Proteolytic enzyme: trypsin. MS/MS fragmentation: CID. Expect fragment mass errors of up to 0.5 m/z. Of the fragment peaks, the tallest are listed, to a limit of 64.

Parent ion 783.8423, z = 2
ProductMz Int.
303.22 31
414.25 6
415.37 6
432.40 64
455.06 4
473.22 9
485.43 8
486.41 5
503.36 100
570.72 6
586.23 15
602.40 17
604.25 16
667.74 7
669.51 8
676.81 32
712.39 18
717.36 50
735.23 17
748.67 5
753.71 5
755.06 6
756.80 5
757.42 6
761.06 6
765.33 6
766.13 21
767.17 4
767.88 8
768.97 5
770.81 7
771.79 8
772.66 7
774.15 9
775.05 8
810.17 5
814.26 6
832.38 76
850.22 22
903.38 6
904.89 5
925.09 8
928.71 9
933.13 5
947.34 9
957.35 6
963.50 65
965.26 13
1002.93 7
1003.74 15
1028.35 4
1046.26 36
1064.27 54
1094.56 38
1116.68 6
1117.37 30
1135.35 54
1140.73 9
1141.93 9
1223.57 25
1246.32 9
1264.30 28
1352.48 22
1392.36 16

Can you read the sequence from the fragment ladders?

The precursor ion (m/z 783.8423, charge 2+) has a neutral mass of 1565.670 Da.

Reading from the C-terminal end, the y series starts at water plus a proton (19.018):
y2 303.22: +284.20 = a gap (could be F + H, or H + M(+15.99), or K/Q + R, in either order)
y3 432.40: +129.18 = E
y4 503.36: +70.96 = A
y5 602.40: +99.04 = V
y6 717.36: +114.96 = D
y7 832.38: +115.02 = D
y8 963.50: +131.12 = M
y9 1094.56: +131.06 = M
y10 1223.57: +129.01 = E
y11 1352.48: +128.91 = E
Taking the last y ion from MH+ leaves 214.20 = a gap (could be D + V, or L/I + T, in either order)

The b-ion series, read from the N-terminus, with a start of 1.007 (one proton):
b ion 473.22: +472.21 = a gap of unknown composition
b ion 604.25: +131.03 = M
b ion 735.23: +130.98 = M
b ion 850.22: +114.99 = D
b ion 965.26: +115.04 = D
b ion 1064.27: +99.01 = V
b ion 1135.35: +71.08 = A
b ion 1264.30: +128.95 = E
b ion 1392.36: +128.06 = K/Q
MH+ less water exceeds the last b ion by 156.31, corresponding to R

Combined: <gap 214.20>EEMMDDVAE(K/Q)R. These steps give only the mass of each gap.

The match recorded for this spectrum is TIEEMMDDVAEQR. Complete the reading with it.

TI weighs 214.132, for the gap of 214.20.
Its calculated mass is 1565.670 Da, and the precursor gives 1565.670.

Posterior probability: 99%
Peak annotations:
303.22  y2
414.25  y3-H2O
432.40  y3
455.06  b4-H2O
473.22  b4
503.36  y4
586.23  b5-H2O
602.40  y5
604.25  b5
676.81  y11^2
717.36  y6
735.23  b6
814.26  y7-H2O
832.38  y7
850.22  b7
947.34  b8-H2O
963.50  y8
965.26  b8
1046.26  b9-H2O
1064.27  b9
1094.56  y9
1117.37  b10-H2O
1135.35  b10
1223.57  y10
1246.32  b11-H2O
1264.30  b11
1352.48  y11
1392.36  b12